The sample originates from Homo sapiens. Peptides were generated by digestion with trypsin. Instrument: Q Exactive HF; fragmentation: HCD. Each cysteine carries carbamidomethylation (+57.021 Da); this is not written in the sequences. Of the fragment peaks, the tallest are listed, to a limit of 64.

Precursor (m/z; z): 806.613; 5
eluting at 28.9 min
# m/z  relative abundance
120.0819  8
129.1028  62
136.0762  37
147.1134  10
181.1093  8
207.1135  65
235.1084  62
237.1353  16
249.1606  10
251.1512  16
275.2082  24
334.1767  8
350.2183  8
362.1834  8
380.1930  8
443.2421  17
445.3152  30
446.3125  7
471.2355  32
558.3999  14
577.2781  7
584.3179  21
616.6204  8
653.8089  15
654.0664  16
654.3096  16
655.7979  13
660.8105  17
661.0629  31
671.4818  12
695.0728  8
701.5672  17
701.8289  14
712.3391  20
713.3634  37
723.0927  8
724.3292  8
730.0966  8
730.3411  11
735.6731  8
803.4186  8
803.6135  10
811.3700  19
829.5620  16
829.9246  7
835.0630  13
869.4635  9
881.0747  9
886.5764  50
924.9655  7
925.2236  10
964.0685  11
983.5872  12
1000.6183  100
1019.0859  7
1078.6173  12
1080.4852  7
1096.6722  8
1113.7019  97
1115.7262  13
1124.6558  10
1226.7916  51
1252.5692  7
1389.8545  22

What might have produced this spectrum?
SFVHLEPM[Oxidation]SHELPCGHTQTVQAHYILNGGTLLGLKK
Posterior probability: 99%
Competing matches: none found

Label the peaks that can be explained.
mz,ion
120.0819,immonium F
129.1028,y(1)-H2O
136.0762,immonium Y
147.1134,y(1)
207.1135,a(2)
235.1084,b(2)
237.1353,internal VH
251.1512,internal HL
275.2082,y(2)
334.1767,b(3)
350.2183,internal VHL
362.1834,internal HLE-H2O
380.1930,internal HLE
443.2421,a(4)
445.3152,y(4)
471.2355,b(4)
558.3999,y(5)
584.3179,b(5)
655.7979,b(11)++
671.4818,y(6)
712.3391,b(12)++
713.3634,b(6)
735.6731,b(19)+++
811.3700,b(21)+++
829.5620,y(8)
835.0630,b(22)+++
869.4635,y(24)+++
886.5764,y(9)
983.5872,y(10)-NH3
1000.6183,y(10)
1019.0859,y(19)-NH3++
1096.6722,y(11)-NH3
1113.7019,y(11)
1226.7916,y(12)
1389.8545,y(13)